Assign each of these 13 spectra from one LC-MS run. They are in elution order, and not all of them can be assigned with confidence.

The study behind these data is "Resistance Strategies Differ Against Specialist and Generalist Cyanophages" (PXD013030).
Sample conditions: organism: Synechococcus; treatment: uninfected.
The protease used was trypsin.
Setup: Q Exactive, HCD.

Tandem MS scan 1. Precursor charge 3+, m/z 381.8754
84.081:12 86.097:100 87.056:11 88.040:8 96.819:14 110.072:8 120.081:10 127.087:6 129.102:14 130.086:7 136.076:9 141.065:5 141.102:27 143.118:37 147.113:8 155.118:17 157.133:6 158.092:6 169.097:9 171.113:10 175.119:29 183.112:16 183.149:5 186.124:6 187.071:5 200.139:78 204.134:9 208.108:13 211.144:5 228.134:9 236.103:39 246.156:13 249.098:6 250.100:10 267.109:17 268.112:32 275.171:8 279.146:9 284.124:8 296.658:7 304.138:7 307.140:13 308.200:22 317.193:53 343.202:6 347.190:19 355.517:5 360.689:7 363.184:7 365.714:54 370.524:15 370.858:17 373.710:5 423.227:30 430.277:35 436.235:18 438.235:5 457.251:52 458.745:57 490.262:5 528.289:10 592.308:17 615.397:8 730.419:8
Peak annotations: 175.119 (y1); 246.156 (y2); 317.193 (y3); 430.277 (y4); 615.397 (y5); 308.200 (y5^2); 730.419 (y6); 365.714 (y6^2); 423.227 (y7^2); 458.745 (y8^2); 228.134 (b2); 158.092 (y1-NH3); 87.056 (a1); 200.139 (a2); 187.071 (internal AD); 86.097 (Imm-L/I); 88.040 (Imm-D)
Best hit: NIADDK(cam)IAAR
Reliability: 90%
Precursor mass error: -0.0 ppm | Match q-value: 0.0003 | Order taken from the database: N1-I2

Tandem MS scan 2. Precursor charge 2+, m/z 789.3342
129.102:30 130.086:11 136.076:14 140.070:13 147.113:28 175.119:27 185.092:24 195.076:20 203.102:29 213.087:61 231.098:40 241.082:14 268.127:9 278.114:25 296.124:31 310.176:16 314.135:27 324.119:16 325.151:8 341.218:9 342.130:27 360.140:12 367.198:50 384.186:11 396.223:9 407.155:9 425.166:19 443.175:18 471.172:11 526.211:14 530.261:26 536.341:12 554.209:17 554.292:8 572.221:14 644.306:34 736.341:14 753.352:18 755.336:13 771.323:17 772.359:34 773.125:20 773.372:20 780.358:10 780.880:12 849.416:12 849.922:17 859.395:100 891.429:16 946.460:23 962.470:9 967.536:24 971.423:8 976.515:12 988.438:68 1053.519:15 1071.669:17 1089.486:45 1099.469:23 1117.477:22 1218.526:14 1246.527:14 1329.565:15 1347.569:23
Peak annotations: 147.113 (y1); 310.176 (y2); 367.198 (y3); 530.261 (y4); 644.306 (y5); 772.359 (y6); 859.395 (y7); 988.438 (y8); 1089.486 (y9); 1218.526 (y10); 1347.569 (y11); 231.098 (b2); 360.140 (b3); 129.102 (y1-H2O); 130.086 (y1-NH3); 755.336 (y6-NH3); 1329.565 (y11-H2O); 213.087 (b2-H2O); 342.130 (b3-H2O); 471.172 (b4-H2O); 572.221 (b5-H2O); 203.102 (a2); 278.114 (internal NY); 136.076 (Imm-Y)
Best hit: ETT(fo)ETESQNYGYK
Reliability: 90%
Precursor mass error: +0.6 ppm | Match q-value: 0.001 | Order taken from the database: E1-T2

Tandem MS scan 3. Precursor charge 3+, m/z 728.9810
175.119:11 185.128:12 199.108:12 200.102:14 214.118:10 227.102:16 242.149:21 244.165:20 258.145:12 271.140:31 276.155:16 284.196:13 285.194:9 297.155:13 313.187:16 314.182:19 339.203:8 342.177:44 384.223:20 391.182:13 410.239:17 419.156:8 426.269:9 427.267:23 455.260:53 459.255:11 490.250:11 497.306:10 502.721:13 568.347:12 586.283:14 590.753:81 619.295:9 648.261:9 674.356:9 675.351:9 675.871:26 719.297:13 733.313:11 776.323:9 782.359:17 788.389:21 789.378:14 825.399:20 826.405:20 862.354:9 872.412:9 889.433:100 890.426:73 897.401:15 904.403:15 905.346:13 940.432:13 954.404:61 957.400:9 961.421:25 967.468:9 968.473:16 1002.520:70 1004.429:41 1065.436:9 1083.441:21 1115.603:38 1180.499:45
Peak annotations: 276.155 (y2); 391.182 (y3); 490.250 (y4); 619.295 (y5); 782.359 (y6); 897.401 (y7); 954.404 (y8); 1083.441 (y9); 1180.499 (y10); 590.753 (y10^2); 648.261 (y11^2); 733.313 (y13^2); 419.156 (b4); 719.297 (b7); 776.323 (b8); 1004.429 (b10); 502.721 (b10^2); 258.145 (y2-H2O); 1065.436 (y9-H2O); 940.432 (b10-CH4SO)
Best hit: AAEM(ox)GKDGIDPEGDYEVDEK picked at isotope +1
Reliability: 99%
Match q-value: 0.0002 | Order taken from the database: A1-M4, G5-D7, E19-K20

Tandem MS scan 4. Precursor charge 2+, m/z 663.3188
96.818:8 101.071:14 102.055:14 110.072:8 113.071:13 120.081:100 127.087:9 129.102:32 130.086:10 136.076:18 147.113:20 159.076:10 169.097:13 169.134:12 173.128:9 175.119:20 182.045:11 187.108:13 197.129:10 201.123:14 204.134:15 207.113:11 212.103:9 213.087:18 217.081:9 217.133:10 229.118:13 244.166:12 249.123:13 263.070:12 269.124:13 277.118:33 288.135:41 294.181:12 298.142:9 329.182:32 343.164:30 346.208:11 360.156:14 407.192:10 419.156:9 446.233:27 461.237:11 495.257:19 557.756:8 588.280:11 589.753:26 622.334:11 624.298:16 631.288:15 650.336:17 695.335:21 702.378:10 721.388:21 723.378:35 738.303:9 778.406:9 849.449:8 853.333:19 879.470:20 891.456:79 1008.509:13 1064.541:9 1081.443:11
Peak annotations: 204.134 (y1); 346.208 (y3); 461.237 (y4); 624.298 (y5); 695.335 (y6); 891.456 (y8); 446.233 (y8^2); 159.076 (b2); 187.108 (y1-NH3); 329.182 (y3-NH3); 288.135 (b3-H2O); 102.055 (Imm-E); 120.081 (Imm-F); 136.076 (Imm-Y)
Best hit: ASFEPVAYDAAK(cam)
Reliability: 25%
Not ruled out: ASFEPVAYD(cam)AAK, probability 15%
The fragments leave the site open.

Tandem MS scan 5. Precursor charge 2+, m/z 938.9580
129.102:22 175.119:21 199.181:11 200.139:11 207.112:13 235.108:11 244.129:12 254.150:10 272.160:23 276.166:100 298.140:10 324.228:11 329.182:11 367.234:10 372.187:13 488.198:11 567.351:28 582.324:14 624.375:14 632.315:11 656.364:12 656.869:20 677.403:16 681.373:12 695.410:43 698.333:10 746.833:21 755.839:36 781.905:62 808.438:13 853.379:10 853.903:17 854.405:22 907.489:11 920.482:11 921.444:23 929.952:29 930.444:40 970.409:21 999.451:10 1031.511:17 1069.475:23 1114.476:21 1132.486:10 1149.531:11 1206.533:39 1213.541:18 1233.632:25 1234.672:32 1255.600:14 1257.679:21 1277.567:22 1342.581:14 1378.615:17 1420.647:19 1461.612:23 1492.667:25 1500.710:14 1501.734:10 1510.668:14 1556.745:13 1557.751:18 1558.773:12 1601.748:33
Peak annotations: 175.119 (y1); 276.166 (y2); 970.409 (y7); 1069.475 (y8); 1206.533 (y9); 1277.567 (y10); 1378.615 (y11); 1492.667 (y12); 746.833 (y12^2); 853.903 (y14^2); 272.160 (b3); 808.438 (b8); 907.489 (b9); 1601.748 (b14); 254.150 (b3-H2O); 367.234 (b4-H2O); 582.324 (b6-H2O); 929.952 (parent-H2O^2); 930.444 (parent-NH3^2); 329.182 (internal TIN); 854.405 (y14^2+i)
Best hit: GITINTAHVEYETD(cam)TR
Reliability: 25%
Not ruled out: GITINTAHVEYE(cam)TDTR, probability 25%; GITINTAHVE(cam)YETDTR, probability 25%
The fragments leave the site open.

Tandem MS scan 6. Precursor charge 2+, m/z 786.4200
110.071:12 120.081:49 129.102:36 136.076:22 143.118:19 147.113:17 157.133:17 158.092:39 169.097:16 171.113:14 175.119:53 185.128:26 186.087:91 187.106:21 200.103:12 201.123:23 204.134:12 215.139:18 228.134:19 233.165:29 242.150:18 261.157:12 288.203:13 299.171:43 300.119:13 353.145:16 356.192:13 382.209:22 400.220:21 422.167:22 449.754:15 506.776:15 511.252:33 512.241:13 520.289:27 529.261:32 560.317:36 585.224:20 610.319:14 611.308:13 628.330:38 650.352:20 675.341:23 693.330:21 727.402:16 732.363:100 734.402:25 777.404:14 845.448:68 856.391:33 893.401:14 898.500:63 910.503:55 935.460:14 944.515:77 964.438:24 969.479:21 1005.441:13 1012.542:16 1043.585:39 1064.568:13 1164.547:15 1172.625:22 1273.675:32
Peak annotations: 175.119 (y1); 288.203 (y2); 560.317 (y5); 675.341 (y6); 732.363 (y7); 845.448 (y8); 944.515 (y9); 1043.585 (y10); 1172.625 (y11); 1273.675 (y12); 186.087 (b2); 299.171 (b3); 400.220 (b4); 529.261 (b5); 628.330 (b6); 727.402 (b7); 382.209 (b4-H2O); 511.252 (b5-H2O); 610.319 (b6-H2O); 158.092 (a2); 143.118 (internal IG-CO); 157.133 (internal AL-CO); 171.113 (internal IG); 185.128 (internal AL); 215.139 (internal LT)
Best hit: (cam)-GALTEVVIGDGNTLR
Reliability: 65%

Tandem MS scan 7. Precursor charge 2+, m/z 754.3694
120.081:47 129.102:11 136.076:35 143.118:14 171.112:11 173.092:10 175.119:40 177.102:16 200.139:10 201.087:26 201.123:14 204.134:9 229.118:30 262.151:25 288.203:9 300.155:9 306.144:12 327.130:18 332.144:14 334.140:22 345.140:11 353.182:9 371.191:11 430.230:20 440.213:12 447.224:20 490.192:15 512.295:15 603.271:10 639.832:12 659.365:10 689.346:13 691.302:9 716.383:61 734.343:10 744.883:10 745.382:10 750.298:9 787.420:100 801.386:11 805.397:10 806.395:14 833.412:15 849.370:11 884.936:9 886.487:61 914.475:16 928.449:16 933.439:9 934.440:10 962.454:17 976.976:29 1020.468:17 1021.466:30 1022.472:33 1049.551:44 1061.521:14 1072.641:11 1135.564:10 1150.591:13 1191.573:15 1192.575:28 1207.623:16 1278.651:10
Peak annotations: 175.119 (y1); 750.298 (y7); 849.370 (y8); 962.454 (y9); 1061.521 (y10); 334.140 (b2); 447.224 (b3); 177.102 (a1); 306.144 (a2); 120.081 (Imm-F)
Best hit: (cam)-FELVLVNDGSSDR
Reliability: 60%
Not ruled out: FE(cam)LVLVNDGSSDR, probability 15%
The fragments leave the site open.

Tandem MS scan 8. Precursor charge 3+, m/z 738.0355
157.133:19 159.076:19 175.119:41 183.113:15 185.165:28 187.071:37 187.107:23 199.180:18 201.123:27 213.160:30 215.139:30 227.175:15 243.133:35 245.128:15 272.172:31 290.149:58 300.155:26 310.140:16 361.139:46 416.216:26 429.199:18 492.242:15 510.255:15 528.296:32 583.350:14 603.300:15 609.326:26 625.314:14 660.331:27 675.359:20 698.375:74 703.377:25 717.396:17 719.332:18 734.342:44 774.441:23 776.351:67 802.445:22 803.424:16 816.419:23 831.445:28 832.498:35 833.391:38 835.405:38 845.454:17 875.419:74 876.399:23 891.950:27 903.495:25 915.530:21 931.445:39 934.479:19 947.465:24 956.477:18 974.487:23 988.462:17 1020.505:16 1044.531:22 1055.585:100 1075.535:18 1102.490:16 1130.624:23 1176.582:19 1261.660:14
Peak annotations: 675.359 (y6); 835.405 (y14^2); 891.950 (y15^2); 956.477 (y16^2); 187.071 (b2); 300.155 (b3); 429.199 (b4); 934.479 (y8-NH3); 947.465 (y16-H2O^2); 625.314 (b6-H2O); 159.076 (a2)
Best hit: GELEITDLNQM(ox)YLDDGKLK picked at isotope +1
Reliability: 70%

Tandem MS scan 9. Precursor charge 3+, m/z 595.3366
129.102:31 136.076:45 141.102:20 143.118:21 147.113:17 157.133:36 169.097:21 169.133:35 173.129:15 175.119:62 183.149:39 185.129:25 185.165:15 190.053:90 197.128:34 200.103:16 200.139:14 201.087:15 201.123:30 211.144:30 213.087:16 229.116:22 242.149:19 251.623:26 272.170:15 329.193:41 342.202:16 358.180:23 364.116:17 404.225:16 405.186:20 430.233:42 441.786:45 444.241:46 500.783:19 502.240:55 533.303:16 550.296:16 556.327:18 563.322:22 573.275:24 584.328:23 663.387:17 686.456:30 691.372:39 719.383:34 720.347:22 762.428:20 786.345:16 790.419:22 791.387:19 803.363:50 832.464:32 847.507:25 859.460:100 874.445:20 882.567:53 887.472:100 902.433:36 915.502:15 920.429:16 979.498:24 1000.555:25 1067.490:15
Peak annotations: 175.119 (y1); 533.303 (y5); 691.372 (y7); 859.460 (y9); 430.233 (y9^2); 229.116 (b2); 342.202 (b3); 584.328 (b5); 201.123 (a2)
Best hit: IDLLELQVPASASSALR picked at isotope +1
Reliability: 90%
Order taken from the database: I1-D2, L4-E5, L6-V8, P9-A10, S11-A12, S13-L16

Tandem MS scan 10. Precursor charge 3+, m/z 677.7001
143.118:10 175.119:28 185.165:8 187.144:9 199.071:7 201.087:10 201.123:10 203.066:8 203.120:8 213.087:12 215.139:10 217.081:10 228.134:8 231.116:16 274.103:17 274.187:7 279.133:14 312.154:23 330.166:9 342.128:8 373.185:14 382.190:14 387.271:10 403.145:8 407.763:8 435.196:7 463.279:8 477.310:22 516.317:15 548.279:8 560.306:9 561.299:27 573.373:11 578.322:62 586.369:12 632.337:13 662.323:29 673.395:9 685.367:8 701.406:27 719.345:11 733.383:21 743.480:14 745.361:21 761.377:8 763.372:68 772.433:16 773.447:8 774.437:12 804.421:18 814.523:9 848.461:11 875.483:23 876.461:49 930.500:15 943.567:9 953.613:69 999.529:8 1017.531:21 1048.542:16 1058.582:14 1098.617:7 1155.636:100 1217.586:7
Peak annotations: 175.119 (y1); 274.187 (y2); 387.271 (y3); 516.317 (y4); 814.523 (y6); 407.763 (y6^2); 943.567 (y7); 1058.582 (y8); 1155.636 (y9); 578.322 (y9^2); 435.196 (b3); 548.279 (b4); 662.323 (b5); 763.372 (b6); 382.190 (b6^2); 876.461 (b7); 1217.586 (b10); 463.279 (y7-H2O^2); 745.361 (b6-H2O); 373.185 (b6-H2O^2); 848.461 (a7); 187.144 (internal TL-CO); 213.087 (internal PD); 215.139 (internal TL); 228.134 (internal LN); 342.128 (internal PDE)
Best hit: RYDLNTLPDELK(cam)ELVR
Reliability: 70%

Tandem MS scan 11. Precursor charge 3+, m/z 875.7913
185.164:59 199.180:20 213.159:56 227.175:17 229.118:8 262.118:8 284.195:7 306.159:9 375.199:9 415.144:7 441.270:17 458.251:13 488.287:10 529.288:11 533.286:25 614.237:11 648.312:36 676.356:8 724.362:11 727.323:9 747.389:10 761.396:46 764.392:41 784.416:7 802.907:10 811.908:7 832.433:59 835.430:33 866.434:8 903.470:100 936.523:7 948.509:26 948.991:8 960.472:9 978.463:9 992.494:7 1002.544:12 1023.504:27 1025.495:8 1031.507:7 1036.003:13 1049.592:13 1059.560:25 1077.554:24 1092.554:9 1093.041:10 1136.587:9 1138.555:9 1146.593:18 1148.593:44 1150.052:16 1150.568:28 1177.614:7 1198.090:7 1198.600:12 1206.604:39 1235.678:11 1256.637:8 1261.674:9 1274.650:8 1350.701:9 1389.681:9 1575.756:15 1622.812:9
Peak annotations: 306.159 (y2); 533.286 (y4); 648.312 (y5); 761.396 (y6); 832.433 (y7); 903.470 (y8); 1002.544 (y9); 1059.560 (y10); 1146.593 (y11); 1274.650 (y12); 1389.681 (y13); 1575.756 (y14); 992.494 (y18^2); 1036.003 (y19^2); 1092.554 (y20^2); 1150.052 (y21^2); 1206.604 (y22^2); 213.159 (b2); 441.270 (b4); 1049.592 (b10); 1235.678 (b11); 1350.701 (b12); 1622.812 (b15); 811.908 (b15^2); 1256.637 (y12-H2O); 1198.090 (y22-NH3^2); 802.907 (b15-H2O^2); 185.164 (a2); 229.118 (internal ID); 1198.600 (y22-NH3^2+i)
Best hit: IVIDLSSAHIWDQSGVAALDQVMR picked at isotope +1
Reliability: 99%
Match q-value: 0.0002 | Order taken from the database: I1-V2, S7-I10, Q21-V22, M23-R24

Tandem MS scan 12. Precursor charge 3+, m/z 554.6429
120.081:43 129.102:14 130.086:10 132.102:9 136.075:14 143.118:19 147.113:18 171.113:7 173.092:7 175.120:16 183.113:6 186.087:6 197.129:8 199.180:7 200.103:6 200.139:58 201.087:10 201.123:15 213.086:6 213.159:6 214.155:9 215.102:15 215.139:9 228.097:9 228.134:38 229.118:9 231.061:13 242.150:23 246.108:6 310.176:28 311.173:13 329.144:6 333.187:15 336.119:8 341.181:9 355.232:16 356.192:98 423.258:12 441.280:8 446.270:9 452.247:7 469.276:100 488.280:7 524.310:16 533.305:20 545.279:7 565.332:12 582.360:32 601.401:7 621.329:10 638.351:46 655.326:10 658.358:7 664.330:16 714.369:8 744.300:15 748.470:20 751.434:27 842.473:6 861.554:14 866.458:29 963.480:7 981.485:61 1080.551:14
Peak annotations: 147.113 (y1); 310.176 (y2); 423.258 (y3); 524.310 (y4); 638.351 (y5); 751.434 (y6); 866.458 (y7); 981.485 (y8); 1080.551 (y9); 228.134 (b2); 356.192 (b3); 469.276 (b4); 582.360 (b5); 129.102 (y1-H2O); 130.086 (y1-NH3); 621.329 (y5-NH3); 963.480 (y8-H2O); 452.247 (b4-NH3); 565.332 (b5-NH3); 200.139 (a2); 441.280 (a4); 197.129 (internal TL-H2O); 201.123 (internal DL-CO); 213.159 (internal LV); 214.155 (internal IQ-CO); 215.102 (internal VD); 215.139 (internal TL); 229.118 (internal DL); 231.061 (internal DD); 242.150 (internal IQ); 355.232 (internal IQL); 136.075 (Imm-Y)
Best hit: (cam)-GIQLLVDDLNTLYK
Reliability: 70%

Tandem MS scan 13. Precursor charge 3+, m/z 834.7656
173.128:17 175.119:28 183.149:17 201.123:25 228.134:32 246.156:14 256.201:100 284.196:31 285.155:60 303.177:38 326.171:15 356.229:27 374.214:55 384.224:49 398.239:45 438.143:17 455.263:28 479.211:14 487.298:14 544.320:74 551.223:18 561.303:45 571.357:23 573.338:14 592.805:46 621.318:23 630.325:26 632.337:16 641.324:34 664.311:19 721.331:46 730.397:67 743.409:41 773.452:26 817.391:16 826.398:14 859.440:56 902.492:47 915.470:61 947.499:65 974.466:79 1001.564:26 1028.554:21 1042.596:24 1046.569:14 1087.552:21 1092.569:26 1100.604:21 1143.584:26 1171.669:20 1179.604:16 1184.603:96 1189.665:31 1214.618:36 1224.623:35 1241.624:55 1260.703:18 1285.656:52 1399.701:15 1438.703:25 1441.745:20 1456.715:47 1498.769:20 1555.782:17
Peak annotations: 175.119 (y1); 246.156 (y2); 303.177 (y3); 374.214 (y4); 487.298 (y5); 544.320 (y6); 730.397 (y7); 859.440 (y8); 974.466 (y9); 1087.552 (y10); 1184.603 (y11); 592.805 (y11^2); 1241.624 (y12); 621.318 (y12^2); 1399.701 (y14); 1456.715 (y15); 1555.782 (y16); 284.196 (b2); 398.239 (b3); 561.303 (b4); 721.331 (b5); 947.499 (b7); 1046.569 (b8); 1438.703 (y15-H2O); 817.391 (b6-NH3); 1028.554 (b8-H2O); 1143.584 (b10-NH3); 256.201 (a2); 228.134 (internal IN); 326.171 (internal PLD); 438.143 (internal NYC(cam)); 551.223 (internal INYC(cam))
Best hit: (cam)-LINYC(cam)LIVGGTGPLDEWGIAGAR
Reliability: 55%